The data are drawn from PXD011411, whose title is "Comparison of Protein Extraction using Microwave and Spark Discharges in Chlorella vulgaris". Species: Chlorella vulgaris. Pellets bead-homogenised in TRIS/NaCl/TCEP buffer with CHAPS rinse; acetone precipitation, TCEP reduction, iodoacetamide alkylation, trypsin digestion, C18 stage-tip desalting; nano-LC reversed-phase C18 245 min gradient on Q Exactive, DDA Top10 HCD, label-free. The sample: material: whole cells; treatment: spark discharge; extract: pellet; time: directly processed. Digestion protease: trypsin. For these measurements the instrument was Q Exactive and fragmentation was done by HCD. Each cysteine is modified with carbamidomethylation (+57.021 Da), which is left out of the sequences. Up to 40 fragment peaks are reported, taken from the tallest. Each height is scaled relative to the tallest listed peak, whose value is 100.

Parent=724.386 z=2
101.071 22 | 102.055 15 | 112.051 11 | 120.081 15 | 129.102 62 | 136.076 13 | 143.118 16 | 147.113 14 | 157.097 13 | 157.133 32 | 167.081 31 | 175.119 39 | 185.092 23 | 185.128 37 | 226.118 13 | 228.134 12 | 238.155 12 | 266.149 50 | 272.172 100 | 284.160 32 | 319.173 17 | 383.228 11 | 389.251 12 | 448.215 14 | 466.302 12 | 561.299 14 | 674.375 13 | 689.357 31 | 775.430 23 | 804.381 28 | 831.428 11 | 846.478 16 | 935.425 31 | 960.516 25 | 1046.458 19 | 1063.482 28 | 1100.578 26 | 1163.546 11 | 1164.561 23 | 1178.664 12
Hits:
1. ALVGM(+15.99)NATLLEGSR, probability 99%
Monoisotopic mass: 1446.7501 Da
Intensity explained: 25%
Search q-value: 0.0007
From protein: Uncharacterized protein (D9Q98_006754, A0A9D4TL12)
Residues: 140-153
Measured neutral mass: 1446.757 Da
Labelled peaks: 102.055 imm(E); 157.133 a2; 175.119 y1; 185.128 b2; 319.173 y3; 448.215 y4; 561.299 y5; 775.430 y7; 960.516 y9; 1164.561 y11